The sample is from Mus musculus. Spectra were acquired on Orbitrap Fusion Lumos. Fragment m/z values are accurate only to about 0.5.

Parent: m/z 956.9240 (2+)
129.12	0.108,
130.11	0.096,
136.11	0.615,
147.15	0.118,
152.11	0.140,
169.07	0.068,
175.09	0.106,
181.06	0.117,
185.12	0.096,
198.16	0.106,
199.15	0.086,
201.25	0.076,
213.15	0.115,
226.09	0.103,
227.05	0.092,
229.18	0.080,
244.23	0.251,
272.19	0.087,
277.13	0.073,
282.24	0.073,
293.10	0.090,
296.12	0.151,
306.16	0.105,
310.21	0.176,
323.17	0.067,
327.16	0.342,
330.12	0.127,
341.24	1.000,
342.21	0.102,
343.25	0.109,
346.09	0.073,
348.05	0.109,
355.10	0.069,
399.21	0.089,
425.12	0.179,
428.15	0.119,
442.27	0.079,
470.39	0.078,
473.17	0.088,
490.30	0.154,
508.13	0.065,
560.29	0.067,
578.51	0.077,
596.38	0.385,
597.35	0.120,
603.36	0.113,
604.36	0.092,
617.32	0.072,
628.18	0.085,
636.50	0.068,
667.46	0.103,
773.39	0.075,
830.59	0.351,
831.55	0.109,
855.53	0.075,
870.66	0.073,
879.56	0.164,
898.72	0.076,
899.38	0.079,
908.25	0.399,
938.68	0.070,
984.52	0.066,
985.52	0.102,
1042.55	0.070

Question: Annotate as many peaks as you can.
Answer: y1 +K = 147.15 | y2 +P = 244.23 | y3 +P = 341.24 | y4 +T = 442.27 | y6 +PG = 596.38 | y7 +A = 667.46 | y9 +GM = 855.53 | y10 +E = 984.52 | b2 +S(ph)Q = 296.12 | b3 +E = 425.12 | y1-H2O = 129.12 | y3-H2O = 323.17 | b2-H3PO4 = 198.16 | b3-H3PO4 = 327.16 | b4-H3PO4 = 490.30 | b5-H3PO4 = 603.36 | a4 = 560.29 | precursor-H3PO4²⁺ = 908.25 | immonium Y = 136.11 | y6 isotope = 597.35

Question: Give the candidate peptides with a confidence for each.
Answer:
- S(ph)QEYLLDEGMAPGTPPK [firm, 99%]

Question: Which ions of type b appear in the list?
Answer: b2 and b3.